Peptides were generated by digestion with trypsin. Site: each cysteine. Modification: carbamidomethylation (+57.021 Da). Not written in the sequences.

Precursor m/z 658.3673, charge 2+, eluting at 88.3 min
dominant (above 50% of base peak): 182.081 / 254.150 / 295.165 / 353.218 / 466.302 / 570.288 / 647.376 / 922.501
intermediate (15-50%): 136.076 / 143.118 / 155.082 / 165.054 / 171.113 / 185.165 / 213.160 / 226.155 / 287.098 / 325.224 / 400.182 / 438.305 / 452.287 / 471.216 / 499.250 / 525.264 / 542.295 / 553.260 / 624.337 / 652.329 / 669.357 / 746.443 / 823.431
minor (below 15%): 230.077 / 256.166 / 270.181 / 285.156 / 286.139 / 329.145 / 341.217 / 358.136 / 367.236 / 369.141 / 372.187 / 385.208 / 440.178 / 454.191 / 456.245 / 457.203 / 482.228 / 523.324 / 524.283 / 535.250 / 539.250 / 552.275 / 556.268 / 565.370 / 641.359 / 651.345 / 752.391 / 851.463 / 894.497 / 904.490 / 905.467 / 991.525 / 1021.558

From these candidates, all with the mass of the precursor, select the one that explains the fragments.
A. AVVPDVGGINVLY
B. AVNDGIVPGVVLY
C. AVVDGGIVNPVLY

Final answer: B, AVNDGIVPGVVLY.

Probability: 0.99
Assigned peaks: 182.081 y1, 295.165 y2, 647.376 y6, 746.443 y7, 171.113 b2, 285.156 b3, 400.182 b4, 457.203 b5, 570.288 b6, 669.357 b7, 823.431 b9, 922.501 b10, 1021.558 b11, 440.178 b5-NH3, 552.275 b6-H2O, 553.260 b6-NH3, 651.345 b7-H2O, 652.329 b7-NH3, 904.490 b10-H2O, 905.467 b10-NH3, 143.118 a2, 372.187 a4, 542.295 a6, 641.359 a7, 155.082 internal-PG, 185.165 internal-IV-CO, 213.160 internal-IV, 230.077 internal-ND, 254.150 internal-VPG, 256.166 internal-GVV, 270.181 internal-GIV, 286.139 internal-DGI, 287.098 internal-NDG, 329.145 internal-VND, 353.218 internal-VPGV, 367.236 internal-GIVP, 385.208 internal-DGIV, 466.302 internal-PGVVL, 136.076 imm(Y)